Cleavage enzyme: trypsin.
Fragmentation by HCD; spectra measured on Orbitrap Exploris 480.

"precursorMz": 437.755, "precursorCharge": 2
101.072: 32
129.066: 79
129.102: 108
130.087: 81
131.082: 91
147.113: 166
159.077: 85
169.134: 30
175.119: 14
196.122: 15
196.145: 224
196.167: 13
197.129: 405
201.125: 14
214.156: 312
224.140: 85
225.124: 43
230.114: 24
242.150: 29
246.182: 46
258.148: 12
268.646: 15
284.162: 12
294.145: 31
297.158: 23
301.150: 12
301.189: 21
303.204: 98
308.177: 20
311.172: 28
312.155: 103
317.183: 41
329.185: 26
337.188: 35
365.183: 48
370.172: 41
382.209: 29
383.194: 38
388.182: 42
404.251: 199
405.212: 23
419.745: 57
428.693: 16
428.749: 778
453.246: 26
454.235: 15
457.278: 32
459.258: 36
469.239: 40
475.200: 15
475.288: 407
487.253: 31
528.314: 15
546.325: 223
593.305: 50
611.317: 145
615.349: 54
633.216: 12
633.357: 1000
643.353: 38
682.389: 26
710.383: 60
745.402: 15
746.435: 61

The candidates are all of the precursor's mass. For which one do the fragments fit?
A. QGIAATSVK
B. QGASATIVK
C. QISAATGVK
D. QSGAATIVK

Option C. The b and y ions that match come to 3 for A, 3 for B, 11 for C and 3 for D.

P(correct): 99%
Peak annotations: y1 at 147.113; y2 at 246.182; y3 at 303.204; y4 at 404.251; y5 at 475.288; y6 at 546.325; y7 at 633.357; y7^2 at 317.183; y8 at 746.435; b2 at 242.150; b3 at 329.185; y1-H2O at 129.102; y1-NH3 at 130.087; y5-H2O at 457.278; y6-H2O at 528.314; y7-H2O at 615.349; y7-H2O^2 at 308.177; b2-H2O at 224.140; b2-NH3 at 225.124; b3-H2O at 311.172; b3-NH3 at 312.155; b4-H2O at 382.209; b4-NH3 at 383.194; b5-H2O at 453.246; b5-NH3 at 454.235; b7-H2O at 611.317; b8-H2O at 710.383; a1 at 101.072; a2 at 214.156; a3 at 301.189; p-H2O^2 at 428.749; internal-SA-CO at 131.082; internal-SA at 159.077; internal-IS at 201.125; internal-SAA at 230.114; internal-TGV at 258.148; internal-AATG at 301.150